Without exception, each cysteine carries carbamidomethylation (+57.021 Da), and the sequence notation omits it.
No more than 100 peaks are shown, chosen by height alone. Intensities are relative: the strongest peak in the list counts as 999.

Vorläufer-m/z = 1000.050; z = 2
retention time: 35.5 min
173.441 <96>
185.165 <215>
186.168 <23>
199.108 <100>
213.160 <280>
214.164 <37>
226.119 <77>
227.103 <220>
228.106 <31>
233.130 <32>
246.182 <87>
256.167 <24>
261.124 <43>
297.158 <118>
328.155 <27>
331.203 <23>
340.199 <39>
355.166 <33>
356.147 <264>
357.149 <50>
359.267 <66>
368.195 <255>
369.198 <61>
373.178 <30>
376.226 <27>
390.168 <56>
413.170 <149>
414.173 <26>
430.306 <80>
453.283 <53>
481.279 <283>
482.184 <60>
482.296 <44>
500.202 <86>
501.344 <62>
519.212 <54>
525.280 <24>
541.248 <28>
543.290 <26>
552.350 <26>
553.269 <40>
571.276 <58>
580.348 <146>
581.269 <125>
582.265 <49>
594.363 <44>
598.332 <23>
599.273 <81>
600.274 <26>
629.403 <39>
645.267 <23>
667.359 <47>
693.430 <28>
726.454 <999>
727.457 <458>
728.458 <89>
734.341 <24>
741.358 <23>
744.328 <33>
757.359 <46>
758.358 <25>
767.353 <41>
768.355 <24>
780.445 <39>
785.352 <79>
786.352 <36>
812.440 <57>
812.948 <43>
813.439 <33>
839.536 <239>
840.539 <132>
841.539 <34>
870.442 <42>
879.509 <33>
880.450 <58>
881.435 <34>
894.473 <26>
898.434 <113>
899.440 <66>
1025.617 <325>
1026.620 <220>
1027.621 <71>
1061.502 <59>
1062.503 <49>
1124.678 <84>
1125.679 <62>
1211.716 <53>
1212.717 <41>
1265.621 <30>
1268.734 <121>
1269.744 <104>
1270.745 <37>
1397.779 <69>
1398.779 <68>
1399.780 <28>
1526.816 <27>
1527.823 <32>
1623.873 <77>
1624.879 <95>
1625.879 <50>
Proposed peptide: LVYPEEGSVWLPGAAAIVK
Chance of being right: 99%
Other possibilities: none found
Modifications: none
Calculated mass: 1998.0826 Da
Backbone bonds with an ion: 15 of 18
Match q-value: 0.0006
Protein: ABC transporter, solute-binding protein (HMPREF0397_0709, D5RBX4)
Residues: 258-276
Protein's organism: Fusobacterium nucleatum
Order not shown by the fragments: L1-V2, G13-A14, V18-K19
Interpreted peaks: 185.165 = a2 | 186.168 = a2 isotope | 199.108 = internal-PE-CO | 213.160 = b2 | 214.164 = b2 isotope | 226.119 = internal-PGA | 227.103 = internal-PE | 228.106 = internal-PE isotope | 233.130 = internal-YP-CO | 246.182 = y2 | 256.167 = internal-AAI | 261.124 = internal-YP | 297.158 = internal-PGAA | 356.147 = internal-PEE | 357.149 = internal-PEE isotope | 359.267 = y3 | 368.195 = internal-PGAAA | 369.198 = internal-PGAAA isotope | 376.226 = b3 | 390.168 = internal-YPE | 413.170 = internal-PEEG | 414.173 = internal-PEEG isotope | 430.306 = y4 | 481.279 = internal-PGAAAI | 500.202 = internal-PEEGS | 501.344 = y5 | 519.212 = internal-YPEE | 629.403 = y7 | 726.454 = y8 | 727.457 = y8 isotope | 728.458 = y8 2nd isotope | 812.440 = y16 2+ | 812.948 = y16 2+ isotope | 839.536 = y9 | 840.539 = y9 isotope | 841.539 = y9 2nd isotope | 1025.617 = y10 | 1026.620 = y10 isotope | 1027.621 = y10 2nd isotope | 1124.678 = y11 | 1125.679 = y11 isotope | 1211.716 = y12 | 1212.717 = y12 isotope | 1268.734 = y13 | 1269.744 = y13 isotope | 1270.745 = y13 2nd isotope | 1397.779 = y14 | 1398.779 = y14 isotope | 1399.780 = y14 2nd isotope | 1526.816 = y15 | 1527.823 = y15 isotope | 1623.873 = y16 | 1624.879 = y16 isotope | 1625.879 = y16 2nd isotope

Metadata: Organism of origin: Fusobacterium nucleatum subsp. nucleatum ATCC 23726. Digestion enzyme: trypsin. Spectra were acquired by HCD fragmentation; the instrument was Orbitrap Fusion.